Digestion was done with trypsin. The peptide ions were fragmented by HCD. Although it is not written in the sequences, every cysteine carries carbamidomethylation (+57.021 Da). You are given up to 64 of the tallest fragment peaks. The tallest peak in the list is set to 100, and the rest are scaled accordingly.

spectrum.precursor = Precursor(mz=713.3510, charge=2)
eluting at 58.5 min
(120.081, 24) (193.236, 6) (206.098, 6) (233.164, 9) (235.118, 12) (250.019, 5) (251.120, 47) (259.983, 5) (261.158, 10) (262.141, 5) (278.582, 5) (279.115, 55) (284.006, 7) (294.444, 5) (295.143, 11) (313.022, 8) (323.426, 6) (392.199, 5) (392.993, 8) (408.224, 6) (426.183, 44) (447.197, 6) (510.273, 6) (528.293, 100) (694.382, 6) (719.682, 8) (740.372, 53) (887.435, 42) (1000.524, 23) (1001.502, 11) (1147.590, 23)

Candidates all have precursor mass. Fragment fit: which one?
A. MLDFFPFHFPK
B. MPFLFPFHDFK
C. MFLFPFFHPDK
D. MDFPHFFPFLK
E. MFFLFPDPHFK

E; MFFLFPDPHFK.

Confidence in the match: secure, 99%
Fragment assignments: 120.081 imm(F), 233.164 int FL-CO, 235.118 int PH, 251.120 a2, 261.158 int FL, 279.115 b2, 295.143 int FF, 408.224 int FFL, 426.183 b3, 447.197 int PDPH, 528.293 y4, 740.372 y6, 887.435 y7, 1000.524 y8, 1147.590 y9